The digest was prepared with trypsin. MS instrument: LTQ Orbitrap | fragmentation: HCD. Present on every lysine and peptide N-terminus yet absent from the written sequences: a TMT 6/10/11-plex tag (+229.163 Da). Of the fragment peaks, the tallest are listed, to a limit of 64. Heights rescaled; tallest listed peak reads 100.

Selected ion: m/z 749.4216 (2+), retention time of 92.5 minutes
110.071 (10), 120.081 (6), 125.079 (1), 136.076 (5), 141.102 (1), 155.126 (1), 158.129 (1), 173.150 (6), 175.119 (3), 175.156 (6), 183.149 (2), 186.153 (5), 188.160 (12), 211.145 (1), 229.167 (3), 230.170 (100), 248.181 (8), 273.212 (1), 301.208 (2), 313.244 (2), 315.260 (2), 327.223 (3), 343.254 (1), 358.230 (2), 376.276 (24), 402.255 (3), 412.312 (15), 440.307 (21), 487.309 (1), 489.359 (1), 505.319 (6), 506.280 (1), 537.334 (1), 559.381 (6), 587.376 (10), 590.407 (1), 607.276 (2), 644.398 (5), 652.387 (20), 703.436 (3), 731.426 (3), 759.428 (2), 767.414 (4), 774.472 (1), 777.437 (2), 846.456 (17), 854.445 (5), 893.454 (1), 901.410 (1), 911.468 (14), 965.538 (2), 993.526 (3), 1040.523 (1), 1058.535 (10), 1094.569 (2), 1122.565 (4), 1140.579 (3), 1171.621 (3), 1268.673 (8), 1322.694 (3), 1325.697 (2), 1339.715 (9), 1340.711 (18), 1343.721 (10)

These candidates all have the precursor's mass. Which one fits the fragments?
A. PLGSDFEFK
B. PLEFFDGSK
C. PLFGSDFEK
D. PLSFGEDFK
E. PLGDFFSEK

C, peptide PLFGSDFEK. Totals of matched b and y ions: 8 for A, 6 for B, 16 for C, 8 for D and 9 for E.

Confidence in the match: 0.99
Matched peaks:
- 120.081: immonium F
- 230.170: intact tag
- 327.223: b1
- 376.276: y1
- 412.312: a2
- 440.307: b2
- 487.309: y2-H2O
- 505.319: y2
- 559.381: a3
- 587.376: b3
- 644.398: b4
- 652.387: y3
- 703.436: a5
- 731.426: b5
- 767.414: y4
- 846.456: b6
- 854.445: y5
- 893.454: y6-H2O
- 911.468: y6
- 993.526: b7
- 1040.523: y7-H2O
- 1058.535: y7
- 1094.569: a8
- 1122.565: b8
- 1171.621: y8